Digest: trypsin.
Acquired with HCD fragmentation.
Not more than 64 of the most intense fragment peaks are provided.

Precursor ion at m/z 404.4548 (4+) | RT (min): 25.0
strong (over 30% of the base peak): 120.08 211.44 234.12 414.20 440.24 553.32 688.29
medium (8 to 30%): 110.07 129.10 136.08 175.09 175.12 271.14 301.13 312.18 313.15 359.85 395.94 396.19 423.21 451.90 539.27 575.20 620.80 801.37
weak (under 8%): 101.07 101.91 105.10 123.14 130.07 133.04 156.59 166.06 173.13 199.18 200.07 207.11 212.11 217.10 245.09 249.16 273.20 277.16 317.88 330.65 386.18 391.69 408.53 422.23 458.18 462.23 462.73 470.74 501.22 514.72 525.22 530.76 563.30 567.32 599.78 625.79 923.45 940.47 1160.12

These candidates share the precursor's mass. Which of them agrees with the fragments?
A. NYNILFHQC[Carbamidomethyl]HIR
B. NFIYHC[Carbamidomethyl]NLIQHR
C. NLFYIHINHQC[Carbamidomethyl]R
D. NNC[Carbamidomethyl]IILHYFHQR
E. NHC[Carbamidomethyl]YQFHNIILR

NFIYHC[Carbamidomethyl]NLIQHR, listed as B. The counts of b and y ions that match are 1 for A, 13 for B, 5 for C, 2 for D and 2 for E.

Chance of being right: 0.99
Peak identities: 101.07: immonium Q; 110.07: immonium H; 120.08: immonium F; 133.04: immonium C(cam); 136.08: immonium Y; 156.59: y(2)^2; 175.12: y(1); 212.11: y(3)-17^2; 234.12: a(2); 245.09: b(2)-17; 277.16: y(4)^2; 301.13: internal YH; 312.18: y(2); 359.85: y(8)^3; 414.20: y(9)^3; 422.23: y(3)-18; 423.21: y(3)-17; 440.24: y(3); 451.90: y(10)^3; 462.23: y(7)-17^2; 462.73: y(7)-17^2+i; 470.74: y(7)^2; 525.22: internal HC[Carbamidomethyl]NL; 530.76: y(8)-17^2; 539.27: y(8)^2; 553.32: y(4); 575.20: internal YHC[Carbamidomethyl]N; 620.80: y(9)^2; 923.45: y(7)-17; 940.47: y(7)